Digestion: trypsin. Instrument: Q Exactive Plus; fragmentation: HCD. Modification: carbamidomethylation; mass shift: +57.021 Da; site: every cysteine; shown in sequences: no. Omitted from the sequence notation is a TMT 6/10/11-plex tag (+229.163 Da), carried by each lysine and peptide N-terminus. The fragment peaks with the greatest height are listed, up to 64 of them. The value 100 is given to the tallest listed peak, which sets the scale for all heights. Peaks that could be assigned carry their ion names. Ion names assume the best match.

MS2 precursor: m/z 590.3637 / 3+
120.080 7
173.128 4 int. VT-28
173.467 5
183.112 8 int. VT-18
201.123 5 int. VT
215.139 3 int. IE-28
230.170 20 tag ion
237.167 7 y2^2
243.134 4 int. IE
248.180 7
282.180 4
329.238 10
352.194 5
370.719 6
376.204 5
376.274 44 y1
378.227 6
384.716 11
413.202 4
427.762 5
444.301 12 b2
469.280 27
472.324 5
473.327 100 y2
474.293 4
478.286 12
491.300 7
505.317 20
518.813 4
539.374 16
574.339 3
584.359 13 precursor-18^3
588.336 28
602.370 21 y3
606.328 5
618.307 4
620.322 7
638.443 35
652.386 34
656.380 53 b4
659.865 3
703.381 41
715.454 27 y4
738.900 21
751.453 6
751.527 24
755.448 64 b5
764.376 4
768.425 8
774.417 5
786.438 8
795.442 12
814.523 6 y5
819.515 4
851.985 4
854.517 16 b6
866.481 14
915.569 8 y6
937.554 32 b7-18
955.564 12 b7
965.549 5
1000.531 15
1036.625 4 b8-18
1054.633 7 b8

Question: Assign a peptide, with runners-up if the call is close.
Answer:
- TLPDVVTVIEPK	confident

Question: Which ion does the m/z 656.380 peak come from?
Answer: The peak at m/z 656.380 is b4: the first 4 residues (TLPD), charge 1+.

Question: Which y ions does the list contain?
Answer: y1, y2, y3, y4, y5 and y6.